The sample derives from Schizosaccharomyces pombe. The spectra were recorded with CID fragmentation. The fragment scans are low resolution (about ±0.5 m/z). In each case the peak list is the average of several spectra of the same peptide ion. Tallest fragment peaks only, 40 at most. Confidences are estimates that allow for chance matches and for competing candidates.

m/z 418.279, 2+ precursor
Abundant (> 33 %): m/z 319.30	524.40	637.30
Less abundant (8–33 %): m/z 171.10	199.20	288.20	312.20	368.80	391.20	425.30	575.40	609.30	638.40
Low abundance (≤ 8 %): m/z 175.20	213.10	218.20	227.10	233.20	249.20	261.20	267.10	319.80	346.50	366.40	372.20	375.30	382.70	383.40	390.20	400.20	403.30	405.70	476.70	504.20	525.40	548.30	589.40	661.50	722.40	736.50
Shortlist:
1. VVLVHLR (confidence 0.99)
Chemical formula: C39H70N12O8
Theoretical neutral mass: 834.5440 Da
Intensity explained: 68%
Backbone bonds with an ion: 6 of 6
Taxon: Schizosaccharomyces pombe
Stretches of unproven order: none
What each peak is:
  171.10 a2
  175.20 y1
  199.20 b2
  288.20 y2
  312.20 b3
  319.30 y5++
  368.80 y6++
  425.30 y3
  524.40 y4
  525.40 y4 iso1
  548.30 b5
  637.30 y5
  638.40 y5 iso1
  661.50 b6
  736.50 y6